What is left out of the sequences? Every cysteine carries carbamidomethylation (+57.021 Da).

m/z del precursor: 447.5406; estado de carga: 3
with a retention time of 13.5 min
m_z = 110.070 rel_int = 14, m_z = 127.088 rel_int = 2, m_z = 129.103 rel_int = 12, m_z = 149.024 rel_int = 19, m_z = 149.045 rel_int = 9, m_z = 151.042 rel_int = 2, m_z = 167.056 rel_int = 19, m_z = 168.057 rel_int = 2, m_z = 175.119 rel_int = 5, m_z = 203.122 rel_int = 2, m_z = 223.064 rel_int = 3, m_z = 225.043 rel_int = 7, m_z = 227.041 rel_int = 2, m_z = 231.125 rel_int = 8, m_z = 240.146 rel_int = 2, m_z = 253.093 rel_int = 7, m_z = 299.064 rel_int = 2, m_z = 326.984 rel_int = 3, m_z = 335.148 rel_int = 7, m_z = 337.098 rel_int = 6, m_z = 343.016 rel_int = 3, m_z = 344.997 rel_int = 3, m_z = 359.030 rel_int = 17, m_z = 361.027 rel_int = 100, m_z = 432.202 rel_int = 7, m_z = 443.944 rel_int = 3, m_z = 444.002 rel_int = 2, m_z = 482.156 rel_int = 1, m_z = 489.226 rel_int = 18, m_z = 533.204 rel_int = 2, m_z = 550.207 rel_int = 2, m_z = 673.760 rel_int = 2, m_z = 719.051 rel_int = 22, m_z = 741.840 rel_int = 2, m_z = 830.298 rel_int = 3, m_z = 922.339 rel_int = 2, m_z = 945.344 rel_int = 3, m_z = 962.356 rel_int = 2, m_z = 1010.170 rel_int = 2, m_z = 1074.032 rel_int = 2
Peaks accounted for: y1 at 175.119; y2 at 335.148; y3 at 432.202; y4 at 489.226; y8 at 962.356; y9^2 at 550.207; y7-17 at 830.298; y8-17 at 945.344; immonium H at 110.070
Ranking:
1) IKHDQDDGPCR, probability 99%
Elemental formula: C53H85N19O20S
Mass error: +4.5 ppm
Intensity explained: 19%
Backbone bonds with an ion: 6 of 10
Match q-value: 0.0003
Observed mass: 1339.600 Da

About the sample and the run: The sample: material: cell pellet. The protease used was trypsin. For these measurements the instrument was Q Exactive.